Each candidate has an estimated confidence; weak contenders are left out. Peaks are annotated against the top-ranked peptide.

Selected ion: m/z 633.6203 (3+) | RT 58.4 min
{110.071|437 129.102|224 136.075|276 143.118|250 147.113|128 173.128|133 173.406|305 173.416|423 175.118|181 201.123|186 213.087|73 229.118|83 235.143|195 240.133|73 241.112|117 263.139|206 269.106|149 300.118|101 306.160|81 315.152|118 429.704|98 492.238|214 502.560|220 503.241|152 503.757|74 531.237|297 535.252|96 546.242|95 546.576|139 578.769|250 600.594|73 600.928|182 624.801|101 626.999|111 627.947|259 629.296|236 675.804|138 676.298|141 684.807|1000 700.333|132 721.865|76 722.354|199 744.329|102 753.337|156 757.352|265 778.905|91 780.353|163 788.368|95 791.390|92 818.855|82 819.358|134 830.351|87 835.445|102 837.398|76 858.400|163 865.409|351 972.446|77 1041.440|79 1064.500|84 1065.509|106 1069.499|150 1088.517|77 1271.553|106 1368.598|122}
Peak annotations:
| m/z | ion |
|---|---|
| 110.071 | imm. H |
| 136.075 | imm. Y |
| 175.118 | y1 |
| 213.087 | int. PD |
| 235.143 | a2 |
| 241.112 | int. MH-CO |
| 263.139 | b2 |
| 269.106 | int. MH |
| 300.118 | int. PDS |
| 306.160 | y2 |
| 315.152 | y4²⁺ |
| 429.704 | y7²⁺ |
| 492.238 | y3 |
| 502.560 | y13³⁺ |
| 503.241 | a4 |
| 531.237 | b4 |
| 535.252 | y9²⁺ |
| 546.242 | y14³⁺ |
| 546.576 | y14³⁺ 13C |
| 578.769 | y10²⁺ |
| 600.594 | y15³⁺ |
| 627.947 | parent-NH3³⁺ |
| 629.296 | y4 |
| 675.804 | y12-H2O²⁺ |
| 676.298 | y12-NH3²⁺ |
| 684.807 | y12²⁺ |
| 700.333 | y5 |
| 744.329 | y13-H2O²⁺ |
| 753.337 | y13²⁺ |
| 757.352 | y6 |
| 818.855 | y14²⁺ |
| 819.358 | y14²⁺ 13C |
| 830.351 | b7 |
| 858.400 | y7 |
| 972.446 | y8 |
| 1041.440 | b9 |
| 1069.499 | y9 |
| 1271.553 | y11 |
| 1368.598 | y12 |
Possible identities:
1. VYMHPDSPNTGAHWMR, probability 99%
Modifications: none
Chemical formula: C83H119N25O23S2
Monoisotopic mass: 1897.8352 Da
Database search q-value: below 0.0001
Protein match: T-box brain protein 1 (TBR1, Q16650)
Measured neutral mass: 1897.839 Da
Residues the ladder does not order: none

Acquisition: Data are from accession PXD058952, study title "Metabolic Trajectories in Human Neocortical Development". Biological source: Homo sapiens. Protein digestion was performed with trypsin. MS2 spectra: HCD, acquired on Orbitrap Fusion.